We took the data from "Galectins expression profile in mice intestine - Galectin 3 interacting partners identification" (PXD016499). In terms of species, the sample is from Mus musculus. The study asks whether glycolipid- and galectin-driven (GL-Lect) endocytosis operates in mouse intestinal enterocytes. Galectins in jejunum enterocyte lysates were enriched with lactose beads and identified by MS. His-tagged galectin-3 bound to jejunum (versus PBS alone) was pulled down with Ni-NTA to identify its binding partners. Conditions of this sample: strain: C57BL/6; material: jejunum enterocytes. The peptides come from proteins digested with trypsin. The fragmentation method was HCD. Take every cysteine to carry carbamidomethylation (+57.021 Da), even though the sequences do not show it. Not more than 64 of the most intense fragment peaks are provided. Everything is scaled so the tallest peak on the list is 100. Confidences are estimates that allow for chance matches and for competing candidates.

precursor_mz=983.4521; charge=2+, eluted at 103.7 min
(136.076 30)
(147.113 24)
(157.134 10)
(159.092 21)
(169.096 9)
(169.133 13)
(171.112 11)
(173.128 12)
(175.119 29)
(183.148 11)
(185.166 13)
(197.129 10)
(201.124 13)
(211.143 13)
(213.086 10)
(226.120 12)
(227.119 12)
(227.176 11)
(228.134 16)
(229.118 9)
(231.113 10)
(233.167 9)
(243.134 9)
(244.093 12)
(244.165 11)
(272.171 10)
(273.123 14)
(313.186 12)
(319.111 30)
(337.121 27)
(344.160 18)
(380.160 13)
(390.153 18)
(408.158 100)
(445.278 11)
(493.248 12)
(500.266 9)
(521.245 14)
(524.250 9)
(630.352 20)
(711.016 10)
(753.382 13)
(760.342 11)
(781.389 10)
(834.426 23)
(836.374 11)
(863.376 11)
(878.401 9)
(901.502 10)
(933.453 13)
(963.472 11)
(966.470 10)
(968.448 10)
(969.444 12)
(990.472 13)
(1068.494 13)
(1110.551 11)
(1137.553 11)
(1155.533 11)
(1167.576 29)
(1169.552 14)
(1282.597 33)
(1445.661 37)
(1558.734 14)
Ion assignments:
  136.08 imm. Y
  147.11 y1
  273.12 b2-CH4SO
  319.11 b2-H2O
  337.12 b2
  344.16 b3-CH4SO
  380.16 a3
  390.15 b3-H2O
  408.16 b3
  445.28 y4
  493.25 a4
  521.25 b4
  630.35 y6
  963.47 y9
  1110.55 y10
  1167.58 y11
  1282.60 y12
  1445.66 y13
  1558.73 y14
Candidate: [+42.0106]-M[+15.9949]FAIYDGFEGFANGQIK (85%)
Modifications: acetylation on the N-terminus and oxidation on M1; Formula: C91H128N20O27S; Theoretical neutral mass: 1964.8979 Da; Error: -4.2 ppm; Matched intensity: 46%; Backbone bonds with an ion: 10 of 16; Source protein: ATP-dependent 6-phosphofructokinase, platelet type (Pfkp, Q9WUA3); Location: 442-458; Observed mass: 1964.890 Da